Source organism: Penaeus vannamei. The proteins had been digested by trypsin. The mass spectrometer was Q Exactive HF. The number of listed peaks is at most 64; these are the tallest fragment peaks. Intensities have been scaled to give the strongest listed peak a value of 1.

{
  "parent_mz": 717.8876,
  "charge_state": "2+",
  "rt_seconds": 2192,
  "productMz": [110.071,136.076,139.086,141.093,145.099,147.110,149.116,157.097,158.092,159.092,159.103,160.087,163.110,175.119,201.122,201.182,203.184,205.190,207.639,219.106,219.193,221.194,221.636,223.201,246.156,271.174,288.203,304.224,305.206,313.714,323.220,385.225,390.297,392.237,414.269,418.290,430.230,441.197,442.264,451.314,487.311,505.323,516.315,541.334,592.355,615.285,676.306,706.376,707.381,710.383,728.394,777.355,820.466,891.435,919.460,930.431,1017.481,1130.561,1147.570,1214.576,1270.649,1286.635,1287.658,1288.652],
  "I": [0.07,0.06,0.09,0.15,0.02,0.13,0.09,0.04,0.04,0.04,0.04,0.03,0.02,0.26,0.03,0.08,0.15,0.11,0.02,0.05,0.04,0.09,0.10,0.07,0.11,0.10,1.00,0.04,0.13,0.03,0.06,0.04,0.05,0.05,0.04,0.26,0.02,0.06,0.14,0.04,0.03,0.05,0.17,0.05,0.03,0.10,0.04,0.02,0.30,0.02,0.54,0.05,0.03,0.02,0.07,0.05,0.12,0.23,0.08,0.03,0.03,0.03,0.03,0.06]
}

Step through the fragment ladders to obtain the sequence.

The precursor at m/z 717.8876, charge 2+, has a neutral mass of 1433.761 Da.

y ladder, read from the C-terminal end, beginning with water plus a proton (19.018):
y1 175.119: +156.101 = R
y2 288.203: +113.084 = L/I
y4 516.315: +228.112 = a gap that could be D + L/I, or E + V, or M + P
y6 728.394: +212.079 = a gap that could be D + P
y? 1017.481: +289.087 = a gap that could be C(+57.02) + E
The whole peptide (MH+) lies 417.29 above the last y ion, matching L/I with the terminal +304.21

Starting from a proton (1.007), the b series reads from the N-terminus:
b1 418.290: +417.283 = L/I with the terminal +304.21
b2 505.323: +87.033 = S
b3 592.355: +87.032 = S
b4 707.381: +115.026 = D
b6 919.460: +212.079 = a gap that could be D + P
b8 1147.570: +228.110 = a gap that could be D + L/I, or E + V, or M + P
From the final b ion to the whole peptide (MH+ minus water): 269.19 = a gap that could be L/I + R

From these steps alone: [+304.2054]-LSSD[212.079 Da][228.110 Da]LR. I and L are not distinguished.

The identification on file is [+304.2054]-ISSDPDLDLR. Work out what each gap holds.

Gap 212.079 -> PD (212.080)
Gap 228.110 -> LD (228.111)
Peptide mass: 1433.767 Da (calculated).

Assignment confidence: 99%
Matched peaks:
ion	m/z
y1-17	158.092
y1	175.119
y2-17	271.174
y2	288.203
y3-18	385.225
a1	390.297
b1	418.290
int. DPDL	441.197
b2-18	487.311
b2	505.323
y4	516.315
b3	592.355
b4	707.381
y6-18	710.383
y6	728.394
b6	919.460
y8	930.431
y9	1017.481
b8	1147.570